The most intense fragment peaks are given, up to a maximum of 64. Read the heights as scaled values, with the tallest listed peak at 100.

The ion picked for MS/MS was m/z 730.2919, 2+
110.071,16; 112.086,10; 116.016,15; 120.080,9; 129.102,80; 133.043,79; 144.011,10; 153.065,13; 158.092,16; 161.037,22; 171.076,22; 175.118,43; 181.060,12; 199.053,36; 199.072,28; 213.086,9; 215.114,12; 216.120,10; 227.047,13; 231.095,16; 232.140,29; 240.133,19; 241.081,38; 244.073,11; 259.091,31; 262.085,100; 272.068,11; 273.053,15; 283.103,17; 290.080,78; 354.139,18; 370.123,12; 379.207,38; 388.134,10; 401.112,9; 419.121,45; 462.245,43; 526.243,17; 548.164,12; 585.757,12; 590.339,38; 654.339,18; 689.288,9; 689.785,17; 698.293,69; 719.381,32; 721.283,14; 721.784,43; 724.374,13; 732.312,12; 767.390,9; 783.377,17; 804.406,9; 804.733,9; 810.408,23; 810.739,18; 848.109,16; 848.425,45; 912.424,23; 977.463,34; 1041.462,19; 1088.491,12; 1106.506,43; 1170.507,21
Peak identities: y1+ at 175.118, y2+ at 232.140, y3+ at 379.207, y4+ at 526.243, y5+ at 654.339, y6+ at 783.377, y7+ at 912.424, y8+ at 1041.462, y9+ at 1170.507, y9++ at 585.757, b2+ at 290.080, b3+ at 419.121, b4+ at 548.164, y1-NH3+ at 158.092, y2-NH3+ at 215.114, y4-CH4SO+ at 462.245, y5-CH4SO+ at 590.339, y6-CH4SO+ at 719.381, y7-CH4SO+ at 848.425, y8-CH4SO+ at 977.463, y9-CH4SO+ at 1106.506, b2-H2O+ at 272.068, b3-H2O+ at 401.112, a1+ at 133.043, a2+ at 262.085, parent-CH4SO++ at 698.293, parent-H2O++ at 721.283, parent-NH3++ at 721.784, internal-EE-CO at 231.095, internal-EE-H2O at 241.081, internal-EE at 259.091, internal-EEE-H2O at 370.123, internal-EEE at 388.134, Imm-R-NH3 at 112.086, Imm-F at 120.080
Assignment: C[Carbamidomethyl]EEEEEKM[Oxidation]FGR (99%)
Modified residues: carbamidomethylation on C1 and oxidation on M8 | Elemental formula: C58H90N16O24S2 | Calculated monoisotopic mass: 1458.5755 Da | Explained intensity: 68% | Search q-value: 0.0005 | Measured neutral mass: 1458.569 Da | Cleavage: one end was not made by the enzyme

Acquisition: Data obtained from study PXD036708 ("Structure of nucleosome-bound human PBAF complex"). Sample origin: Homo sapiens. Structural study of the recombinant 13-subunit human PBAF chromatin remodeling complex bound to an in vitro acetylated nucleosome in the ADP-BeF3 state. Cross-linking mass spectrometry of the PBAF-nucleosome complex supported cryo-EM model building; the three runs are repeat injections of one cross-linked sample. Recorded for this sample: strain: Expi293F; material: purified recombinant PBAF complex bound to acetylated nucleosome; treatment: DSS cross-linking with ADP-BeF3. Protease: trypsin. Setup: Q Exactive, HCD.